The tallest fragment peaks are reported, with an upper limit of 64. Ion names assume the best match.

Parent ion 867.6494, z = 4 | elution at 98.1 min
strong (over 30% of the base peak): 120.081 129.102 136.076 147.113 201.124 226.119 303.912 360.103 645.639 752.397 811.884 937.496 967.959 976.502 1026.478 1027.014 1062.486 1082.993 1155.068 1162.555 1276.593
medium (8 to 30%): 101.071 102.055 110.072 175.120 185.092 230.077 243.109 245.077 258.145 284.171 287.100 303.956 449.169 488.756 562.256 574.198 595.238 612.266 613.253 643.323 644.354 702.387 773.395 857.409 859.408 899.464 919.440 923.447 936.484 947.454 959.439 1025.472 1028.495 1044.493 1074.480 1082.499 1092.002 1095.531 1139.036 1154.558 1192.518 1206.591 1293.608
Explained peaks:
147.113,y1+ +K
284.171,y2+ +H
643.323,y5+ +MVE
976.502,y8+ +PHV
488.756,y8++
1162.555,y10+ +GE
1293.608,y11+ +M
811.884,y14++ +SEL
919.440,y16++ +SQ
967.959,y17++ +P
645.639,y17+++
1025.472,y18++ +D
1082.499,y19++ +N
1139.036,y20++ +L
287.100,b3+ +GND
129.102,y1-H2O+
1276.593,y11-NH3+
959.439,y17-NH3++
612.266,b6-H2O+
613.253,b6-NH3+
449.169,internal-GFED
101.071,Q immonium
102.055,E immonium
110.072,H immonium
120.081,F immonium
1082.993,y19++ 13C
Peptide candidates:
#1 GNDETIGFEDILNDPSQSELMGEPHVMVEHK (high)
Mods: none; Formula: C147H227N39O54S2; Calculated mass: 3466.5657 Da; Mass error: +0.8 ppm; Bonds covered: 13 of 30; Source protein: Proteasome maturation protein (Pomp, Q9CQT5); Neutral mass: 3466.568 Da

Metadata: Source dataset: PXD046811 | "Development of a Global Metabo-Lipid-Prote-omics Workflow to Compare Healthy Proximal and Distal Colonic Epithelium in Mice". The sample originates from Mus musculus. Proteins were subjected to digestion with trypsin. The measurements used Q Exactive HF-X as the mass spectrometer and HCD for fragmentation.